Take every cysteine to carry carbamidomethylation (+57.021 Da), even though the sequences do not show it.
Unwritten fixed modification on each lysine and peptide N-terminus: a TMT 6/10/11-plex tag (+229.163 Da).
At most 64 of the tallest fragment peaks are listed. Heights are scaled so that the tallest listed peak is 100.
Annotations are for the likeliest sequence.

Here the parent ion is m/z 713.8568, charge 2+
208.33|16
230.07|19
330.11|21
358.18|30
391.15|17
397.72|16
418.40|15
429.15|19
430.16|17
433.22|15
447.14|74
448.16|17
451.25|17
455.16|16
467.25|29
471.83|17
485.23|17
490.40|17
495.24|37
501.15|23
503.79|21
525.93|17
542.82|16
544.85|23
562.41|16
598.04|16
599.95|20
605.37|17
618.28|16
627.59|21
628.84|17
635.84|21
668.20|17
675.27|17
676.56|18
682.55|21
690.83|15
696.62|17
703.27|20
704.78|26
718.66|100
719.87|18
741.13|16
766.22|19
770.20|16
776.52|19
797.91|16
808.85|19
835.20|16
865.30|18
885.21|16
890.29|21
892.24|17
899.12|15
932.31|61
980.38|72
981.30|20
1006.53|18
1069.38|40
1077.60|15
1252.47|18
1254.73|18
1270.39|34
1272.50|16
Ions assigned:
447.14 y5
675.27 y7 +LD
835.20 y8 +C
418.40 y8^2
932.31 y9 +P
1069.38 y10 +H
358.18 b1 +Q
495.24 b2 +H
865.30 b5 +PCL
980.38 b6 +D
1252.47 b10
429.15 y5-18
330.11 a1
467.25 a2
704.78 prec-18^2
448.16 y5 iso1
981.30 b6 iso1
Top hit: QHPCLDGSAGR
Est. probability: 0.99
Mods: only the fixed ones
Chemical formula: C55[13C]4H96N19[15N]O19S
Bonds covered: 7 of 10
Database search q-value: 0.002
Neutral mass: 1425.699 Da

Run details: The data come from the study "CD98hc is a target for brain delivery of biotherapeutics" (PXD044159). Biological source: Homo sapiens. Protease for the digest: trypsin. The fragmentation method was CID, and the measurements were made on Orbitrap Fusion. Low-resolution MS/MS; allow 0.5 m/z on fragment masses.